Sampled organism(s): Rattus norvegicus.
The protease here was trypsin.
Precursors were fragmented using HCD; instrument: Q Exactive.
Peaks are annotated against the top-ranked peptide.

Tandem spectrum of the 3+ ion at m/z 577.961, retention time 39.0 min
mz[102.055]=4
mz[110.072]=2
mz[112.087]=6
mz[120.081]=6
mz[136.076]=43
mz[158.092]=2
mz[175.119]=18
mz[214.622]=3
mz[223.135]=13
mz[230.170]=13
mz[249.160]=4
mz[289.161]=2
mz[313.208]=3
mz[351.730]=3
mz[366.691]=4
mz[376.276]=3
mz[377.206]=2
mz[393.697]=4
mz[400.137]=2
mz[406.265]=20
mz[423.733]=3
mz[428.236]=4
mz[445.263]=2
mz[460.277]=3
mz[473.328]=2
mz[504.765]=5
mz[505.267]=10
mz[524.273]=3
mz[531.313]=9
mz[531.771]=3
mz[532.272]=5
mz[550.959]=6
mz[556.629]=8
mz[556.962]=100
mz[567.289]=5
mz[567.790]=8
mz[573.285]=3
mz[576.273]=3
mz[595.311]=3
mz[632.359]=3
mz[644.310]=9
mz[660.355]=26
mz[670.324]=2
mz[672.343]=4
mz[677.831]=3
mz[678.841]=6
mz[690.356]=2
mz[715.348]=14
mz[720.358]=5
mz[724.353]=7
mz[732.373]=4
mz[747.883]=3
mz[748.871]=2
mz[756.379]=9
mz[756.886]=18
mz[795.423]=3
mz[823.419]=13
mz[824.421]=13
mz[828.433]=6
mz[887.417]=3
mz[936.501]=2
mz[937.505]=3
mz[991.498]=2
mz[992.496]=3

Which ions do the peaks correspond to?
immonium E at 102.055, immonium R-NH3 at 112.087, immonium F at 120.081, immonium Y at 136.076, y1-NH3 at 158.092, y1 at 175.119, y3-NH3^2 at 214.622, y3^2 at 223.135, whole tag at 230.170, y2-H2O at 313.208, y6^2 at 366.691, b1 at 377.206, y3-NH3 at 428.236, y3 at 445.263, b2-CH4SO at 460.277, y8^2 at 504.765, b2 at 524.273, b3-CH4SO at 531.313, precursor-CH4SO^3 at 556.629, b3 at 595.311, y5-NH3 at 644.310, b4-CH4SO at 660.355, y6-NH3 at 715.348, b4 at 724.353, y6 at 732.373, b5-CH4SO at 823.419, b5-CH4SO+i at 824.421, y7-NH3 at 828.433, b5 at 887.417, b6-CH4SO at 936.501, y8-NH3 at 991.498

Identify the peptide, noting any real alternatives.
[+229.1629]-M[+15.9949]FAEYLASENRR
Reliability: 0.99

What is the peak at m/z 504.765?
It is y8^2 at m/z 504.765: the last 8 residues (YLASENRR), charge 2+.

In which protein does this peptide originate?
Coatomer subunit epsilon (Cope, A6KA59), residues 86 to 97 (not unique: other genes encoding it, 1).

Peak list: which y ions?
y1, y3, y6 and y8.